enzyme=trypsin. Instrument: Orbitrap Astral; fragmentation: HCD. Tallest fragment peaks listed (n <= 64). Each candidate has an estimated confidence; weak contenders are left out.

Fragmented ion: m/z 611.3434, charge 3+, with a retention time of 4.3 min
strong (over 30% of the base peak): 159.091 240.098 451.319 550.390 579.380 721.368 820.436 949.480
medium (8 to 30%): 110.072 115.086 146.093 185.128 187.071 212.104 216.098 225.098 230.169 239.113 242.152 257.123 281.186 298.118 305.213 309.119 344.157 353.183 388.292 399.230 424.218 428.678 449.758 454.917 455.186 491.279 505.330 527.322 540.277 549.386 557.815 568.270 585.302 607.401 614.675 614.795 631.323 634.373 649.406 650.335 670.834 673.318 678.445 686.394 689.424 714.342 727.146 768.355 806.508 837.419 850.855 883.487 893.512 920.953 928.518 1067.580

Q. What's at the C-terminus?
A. Lysine, symbol K.

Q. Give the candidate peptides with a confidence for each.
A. QSQQLEALQQQVK[TMTpro]
Chance of being right: 0.99
Other candidates: none

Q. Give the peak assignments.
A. 451.319 -> y1, 550.390 -> y2, 678.445 -> y3, 806.508 -> y4, 216.098 -> b2, 344.157 -> b3, 585.302 -> b5, 714.342 -> b6, 455.186 -> b4-NH3, 568.270 -> b5-NH3, 768.355 -> b7-NH3, 305.213 -> whole tag

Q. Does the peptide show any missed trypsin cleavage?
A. No site was missed.

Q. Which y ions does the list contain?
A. y1, y2, y3 and y4.